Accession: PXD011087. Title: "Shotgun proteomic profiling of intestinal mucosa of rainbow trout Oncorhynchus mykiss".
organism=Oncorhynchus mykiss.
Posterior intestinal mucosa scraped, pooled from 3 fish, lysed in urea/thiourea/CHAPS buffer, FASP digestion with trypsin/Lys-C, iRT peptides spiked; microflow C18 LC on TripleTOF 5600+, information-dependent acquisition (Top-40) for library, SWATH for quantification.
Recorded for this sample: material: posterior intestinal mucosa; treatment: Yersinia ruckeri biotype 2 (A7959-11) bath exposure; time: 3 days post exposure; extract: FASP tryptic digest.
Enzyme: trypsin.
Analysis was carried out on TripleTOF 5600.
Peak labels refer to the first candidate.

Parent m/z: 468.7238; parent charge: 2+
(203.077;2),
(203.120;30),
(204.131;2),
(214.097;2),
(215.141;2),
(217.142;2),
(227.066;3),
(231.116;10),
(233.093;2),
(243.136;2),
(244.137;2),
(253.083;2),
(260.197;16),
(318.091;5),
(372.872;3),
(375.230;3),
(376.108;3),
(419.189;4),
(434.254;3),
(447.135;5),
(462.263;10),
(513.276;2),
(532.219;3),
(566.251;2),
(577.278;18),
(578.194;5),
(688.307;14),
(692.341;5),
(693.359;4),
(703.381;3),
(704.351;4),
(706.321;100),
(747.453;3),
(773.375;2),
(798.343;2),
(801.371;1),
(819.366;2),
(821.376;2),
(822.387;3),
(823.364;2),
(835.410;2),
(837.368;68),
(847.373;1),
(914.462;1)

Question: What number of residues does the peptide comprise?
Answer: 8 residues.

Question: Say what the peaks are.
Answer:
y6 706.321
y7 837.368
a2 203.120
y5 577.278
y2 260.197
y6-18 688.307
b2 231.116
y4 462.263
internal-EDSD 447.135
internal-DSD 318.091
y7^2+ 419.189
y3 375.230
y7-18 819.366

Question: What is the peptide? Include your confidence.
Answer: VMEDSDLK
How sure: 99%

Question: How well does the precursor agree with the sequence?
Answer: Theoretical m/z = 468.7208, thus error = +6.5 ppm.

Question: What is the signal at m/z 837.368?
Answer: The ion y7 accounts for m/z 837.368: the last 7 residues (MEDSDLK), charge 1+.